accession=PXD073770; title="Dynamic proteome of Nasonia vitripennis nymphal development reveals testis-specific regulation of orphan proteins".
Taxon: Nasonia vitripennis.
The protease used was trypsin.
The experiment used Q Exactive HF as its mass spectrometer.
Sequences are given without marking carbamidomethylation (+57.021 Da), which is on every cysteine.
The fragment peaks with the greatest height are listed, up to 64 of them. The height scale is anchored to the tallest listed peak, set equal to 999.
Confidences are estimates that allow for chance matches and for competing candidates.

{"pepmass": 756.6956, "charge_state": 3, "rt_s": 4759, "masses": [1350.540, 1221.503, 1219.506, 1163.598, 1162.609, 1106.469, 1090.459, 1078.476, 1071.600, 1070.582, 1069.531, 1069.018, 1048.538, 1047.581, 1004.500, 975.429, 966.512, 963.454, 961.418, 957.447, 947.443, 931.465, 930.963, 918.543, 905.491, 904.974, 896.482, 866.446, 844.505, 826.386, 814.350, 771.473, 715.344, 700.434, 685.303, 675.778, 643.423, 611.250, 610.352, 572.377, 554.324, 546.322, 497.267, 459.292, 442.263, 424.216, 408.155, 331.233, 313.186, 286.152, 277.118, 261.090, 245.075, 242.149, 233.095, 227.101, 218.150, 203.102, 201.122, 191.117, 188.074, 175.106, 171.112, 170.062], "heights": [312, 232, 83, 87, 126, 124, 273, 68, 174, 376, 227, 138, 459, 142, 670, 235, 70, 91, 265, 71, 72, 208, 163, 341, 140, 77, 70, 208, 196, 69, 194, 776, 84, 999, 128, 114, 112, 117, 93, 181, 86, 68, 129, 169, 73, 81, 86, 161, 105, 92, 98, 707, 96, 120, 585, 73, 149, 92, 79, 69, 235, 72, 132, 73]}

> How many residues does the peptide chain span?
The peptide has 21 residues.

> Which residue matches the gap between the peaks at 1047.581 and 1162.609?
The interval measures 115.028 and matches aspartate (D), residue mass 115.027.

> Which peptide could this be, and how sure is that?
MEFEGRGPAMDEFAGALQLAK
How sure: 99%

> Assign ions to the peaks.
700.434: y7 | 771.473: y8 | 261.090: b2 | 1004.500: y19^2 | 233.095: a2 | 918.543: y9 | 1350.540: b12 | 975.429: b9 | 1221.503: b11 | 931.465: y18^2 13C | 866.446: y17^2 | 572.377: y5 | 459.292: y4 | 930.963: y18^2 | 331.233: y3 | 218.150: y2 | 1047.581: y10 | 1069.018: y20^2 | 1162.609: y11 | 1106.469: b10 | 242.149: LQ internal | 611.250: b11^2 | 675.778: b12^2 | 643.423: y6 | 313.186: ALQ internal | 277.118: EF internal | 245.075: DE internal | 408.155: b3 | 201.122: y2-17 | 442.263: y4-17 | 947.443: a9 | 1078.476: a10

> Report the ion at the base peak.
You are looking at y7 at m/z 700.434, which corresponds to the last 7 residues (GALQLAK), charge 1+.

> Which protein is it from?
97 kDa heat shock protein (A0A7M7H8Q3), residues 710 to 730 (shared; other genes: 1).

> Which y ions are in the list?
y2, y3, y4, y5, y6, y7, y8, y9, y10, y11, y17, y18, y19 and y20.

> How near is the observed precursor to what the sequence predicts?
The error is -2.9 ppm, given a calculated m/z of 756.6978.